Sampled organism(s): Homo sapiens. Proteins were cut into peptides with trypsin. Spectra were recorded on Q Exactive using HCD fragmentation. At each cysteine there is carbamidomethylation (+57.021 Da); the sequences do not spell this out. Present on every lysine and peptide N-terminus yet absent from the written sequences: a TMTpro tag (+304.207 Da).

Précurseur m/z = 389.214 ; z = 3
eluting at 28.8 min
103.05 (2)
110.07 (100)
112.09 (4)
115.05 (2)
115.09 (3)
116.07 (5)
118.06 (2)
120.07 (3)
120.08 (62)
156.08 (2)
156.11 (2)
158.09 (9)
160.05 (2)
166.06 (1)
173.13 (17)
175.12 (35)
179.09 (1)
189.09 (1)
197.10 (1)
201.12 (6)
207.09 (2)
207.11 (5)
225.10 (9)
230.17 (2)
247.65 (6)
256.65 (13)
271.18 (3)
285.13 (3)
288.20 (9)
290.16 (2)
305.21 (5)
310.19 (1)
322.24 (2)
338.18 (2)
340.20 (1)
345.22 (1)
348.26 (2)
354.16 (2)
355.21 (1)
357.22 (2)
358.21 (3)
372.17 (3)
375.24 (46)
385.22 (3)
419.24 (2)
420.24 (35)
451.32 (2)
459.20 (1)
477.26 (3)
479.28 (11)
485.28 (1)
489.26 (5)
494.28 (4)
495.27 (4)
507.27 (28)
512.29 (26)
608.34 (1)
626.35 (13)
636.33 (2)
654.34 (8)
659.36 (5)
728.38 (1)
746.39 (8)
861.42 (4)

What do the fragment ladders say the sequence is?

The precursor is at m/z 389.214, its charge is 3+, and its neutral mass is 1164.620 Da.

y ladder, read from the C-terminal end, beginning with water plus a proton (19.018):
y1 175.12: +156.10 = R
y2 288.20: +113.08 = L/I
y3 375.24: +87.04 = S
y4 512.29: +137.05 = H
y5 659.36: +147.07 = F
y6 746.39: +87.03 = S
From the last y ion up to MH+: 419.24 = D with the terminal +304.21

b ions in order from the N-terminus, measured from a proton (1.007):
b1 420.24: +419.23 = D with the terminal +304.21
b2 507.27: +87.03 = S
b3 654.34: +147.07 = F

matched_peptide = DSFHSLR; calculated_mass = 1164.621 Da. The masses do not tell L from I, so that choice is not read from the ladders.

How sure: high
Peak identities: Imm-H at 110.07 | Imm-F at 120.08 | y3 at 375.24 | y1 at 175.12 | b1 at 420.24 | b2 at 507.27 | y4 at 512.29 | int SL-CO at 173.13 | a3 at 626.35 | y4^2 at 256.65 | a2 at 479.28 | int HS at 225.10 | y2 at 288.20 | y1-NH3 at 158.09 | y6 at 746.39 | b3 at 654.34 | int SL at 201.12 | y4-H2O^2 at 247.65 | b2-H2O at 489.26 | y5 at 659.36 | intact tag at 305.21 | y4-NH3 at 495.27 | y4-H2O at 494.28 | Imm-R-NH3 at 112.09 | int FH at 285.13 | y2-NH3 at 271.18 | y3-NH3 at 358.21 | int SFH at 372.17 | y3-H2O at 357.22 | int SFH-H2O at 354.16 | b3-H2O at 636.33 | int HSL at 338.18 | int HS-H2O at 207.09 | int SFHS at 459.20 | int HS-CO at 197.10 | y6-H2O at 728.38